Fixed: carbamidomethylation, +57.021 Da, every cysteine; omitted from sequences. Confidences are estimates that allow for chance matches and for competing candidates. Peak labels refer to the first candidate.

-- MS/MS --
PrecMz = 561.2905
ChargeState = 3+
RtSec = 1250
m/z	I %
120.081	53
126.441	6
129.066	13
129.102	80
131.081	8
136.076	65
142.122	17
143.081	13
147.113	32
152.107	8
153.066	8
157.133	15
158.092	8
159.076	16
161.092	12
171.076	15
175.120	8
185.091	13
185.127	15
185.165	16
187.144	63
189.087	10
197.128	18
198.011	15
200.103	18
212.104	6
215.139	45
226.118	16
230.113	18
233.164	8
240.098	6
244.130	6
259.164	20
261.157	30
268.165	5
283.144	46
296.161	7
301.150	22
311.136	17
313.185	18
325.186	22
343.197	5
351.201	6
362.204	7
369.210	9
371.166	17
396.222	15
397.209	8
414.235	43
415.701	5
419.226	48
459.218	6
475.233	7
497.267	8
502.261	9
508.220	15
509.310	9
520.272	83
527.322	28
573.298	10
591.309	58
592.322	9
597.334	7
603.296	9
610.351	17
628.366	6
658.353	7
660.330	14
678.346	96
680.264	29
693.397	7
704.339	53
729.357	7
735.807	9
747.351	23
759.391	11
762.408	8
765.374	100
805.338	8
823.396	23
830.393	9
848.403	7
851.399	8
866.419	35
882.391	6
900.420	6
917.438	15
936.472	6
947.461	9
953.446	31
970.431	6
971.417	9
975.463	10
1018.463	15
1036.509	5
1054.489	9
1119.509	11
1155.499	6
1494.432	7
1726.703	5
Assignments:
mz,ion
147.113,y1 +K
261.157,y2 +N
131.081,y2^2
362.204,y3 +T
419.226,y4 +G
520.272,y5 +T
591.309,y6 +A
296.161,y6^2
678.346,y7 +S
765.374,y8 +S
866.419,y9 +T
953.446,y10 +S
1054.489,y11 +T
215.139,b2 +LT
343.197,b3 +Q
414.235,b4 +A
527.322,b5 +L
628.366,b6 +T
129.102,y1-18
244.130,y2-17
502.261,y5-18
573.298,y6-18
660.330,y7-18
848.403,y9-18
197.128,b2-18
325.186,b3-18
396.222,b4-18
397.209,b4-17
509.310,b5-18
610.351,b6-18
187.144,a2
157.133,internal AL-28
159.076,internal SA
161.092,internal TS-28
171.076,internal TS-18
185.127,internal AL
189.087,internal TS
200.103,internal QA
212.104,internal TQ-18
230.113,internal TQ
301.150,internal TQA
313.185,internal QAL
Likeliest peptide: LTQALTTSTSSATGTNK (prob. 99%)
PTMs: none; Monoisotopic mass: 1680.8530 Da; Error: -2.0 ppm; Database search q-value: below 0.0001; Protein match: Peptidyl-prolyl cis-trans isomerase-like 2 (SMACR_02245, A0A8S8ZBF5); Protein positions: 249-265; Organism: Sordaria macrospora

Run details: The origin of the sample is Sordaria macrospora. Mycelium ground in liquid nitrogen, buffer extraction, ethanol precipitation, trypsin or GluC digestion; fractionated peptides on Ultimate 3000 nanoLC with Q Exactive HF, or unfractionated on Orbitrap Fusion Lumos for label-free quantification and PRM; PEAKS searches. The sample: strain: R19027 (wild type); genotype: wild type; genome: PRJNA391581; material: mycelium; time: 7 days; medium: BMM liquid medium; method: trypsin digestion, pH 8. Digested with trypsin.